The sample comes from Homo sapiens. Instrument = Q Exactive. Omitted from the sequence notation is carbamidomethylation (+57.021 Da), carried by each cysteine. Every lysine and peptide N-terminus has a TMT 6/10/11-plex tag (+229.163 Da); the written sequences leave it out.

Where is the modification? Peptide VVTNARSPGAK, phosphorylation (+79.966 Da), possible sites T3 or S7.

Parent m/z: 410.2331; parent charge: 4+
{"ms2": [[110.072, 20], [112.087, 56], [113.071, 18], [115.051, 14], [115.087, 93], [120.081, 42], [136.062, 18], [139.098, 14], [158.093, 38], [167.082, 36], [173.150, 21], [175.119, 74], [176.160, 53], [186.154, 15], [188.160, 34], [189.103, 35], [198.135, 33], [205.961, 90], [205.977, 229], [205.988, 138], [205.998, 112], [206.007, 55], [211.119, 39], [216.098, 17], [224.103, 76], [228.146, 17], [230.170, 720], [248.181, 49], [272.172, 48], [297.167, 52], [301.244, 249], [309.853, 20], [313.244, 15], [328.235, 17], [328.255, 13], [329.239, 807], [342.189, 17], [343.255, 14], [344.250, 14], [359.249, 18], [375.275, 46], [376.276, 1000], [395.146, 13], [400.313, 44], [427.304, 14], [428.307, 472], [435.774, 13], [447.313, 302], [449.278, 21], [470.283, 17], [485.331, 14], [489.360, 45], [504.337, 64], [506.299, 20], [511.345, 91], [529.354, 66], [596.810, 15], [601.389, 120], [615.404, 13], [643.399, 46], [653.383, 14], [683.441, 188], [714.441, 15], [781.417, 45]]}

Putting the modification on S7 matches b_3 at 529.354, b_4 at 643.399 and b_5 at 714.441; putting it on T3 does not. site: S7 | peptide: VVTNARS[Phospho]PGAK.

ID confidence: near certain, 99%
Marked peaks: 112.09 (immonium R-NH3), 216.10 (int. TN), 228.15 (int. AR), 230.17 (tag ion), 301.24 (a_1), 329.24 (b_1), 342.19 (int. NAR), 359.25 (y_1-NH3), 376.28 (y_1), 395.15 (int. ARS[Phospho]), 400.31 (a_2), 428.31 (b_2), 435.77 (b_6²⁺), 447.31 (y_2), 449.28 (y_7-H3PO4²⁺), 470.28 (b_7-H3PO4²⁺), 504.34 (y_3), 506.30 (y_8-H3PO4²⁺), 511.35 (b_3-H2O), 529.35 (b_3), 596.81 (y_9-H2O²⁺), 601.39 (y_4), 615.40 (a_4), 643.40 (b_4), 714.44 (b_5)